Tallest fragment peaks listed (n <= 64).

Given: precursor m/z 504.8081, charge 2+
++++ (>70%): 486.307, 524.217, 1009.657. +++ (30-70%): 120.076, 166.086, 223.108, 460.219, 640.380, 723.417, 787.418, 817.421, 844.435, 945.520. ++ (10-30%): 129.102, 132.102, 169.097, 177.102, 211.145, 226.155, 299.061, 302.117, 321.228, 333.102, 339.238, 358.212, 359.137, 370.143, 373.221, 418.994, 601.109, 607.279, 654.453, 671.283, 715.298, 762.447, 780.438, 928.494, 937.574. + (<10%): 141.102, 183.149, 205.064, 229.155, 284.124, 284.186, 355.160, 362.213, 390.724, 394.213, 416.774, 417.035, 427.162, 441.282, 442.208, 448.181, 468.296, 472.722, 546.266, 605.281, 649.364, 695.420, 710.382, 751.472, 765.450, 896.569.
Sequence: APADPLIKAI
Match probability: 90%
Chemical formula: C47H81N11O13
Calculated monoisotopic mass: 1007.6015 Da
Error: +0.1 ppm
From protein: Ankyrin repeat and SOCS box protein 2 (ASB2, Q96Q27)
Species: Homo sapiens
Neutral mass: 1007.602 Da
Peak annotations:
- y1+, 132.102
- a2+, 141.102
- b2+, 169.097
- b4+, 355.160
- y6+, 654.453
- y7-H2O+, 751.472
- y9+, 937.574

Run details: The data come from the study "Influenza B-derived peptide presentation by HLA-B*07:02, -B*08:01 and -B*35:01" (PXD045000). Derived from Homo sapiens. Experimental condition: strain: C1R.B*07:02; material: B-lymphoblastoid cells; genotype: transfected with HLA-B*07:02; treatment: uninfected; extract: HLA class I peptides immunopurified with W6/32 antibody; fraction: pool 1. No digest: the peptides were measured without adding a protease. Instrument used: Q Exactive.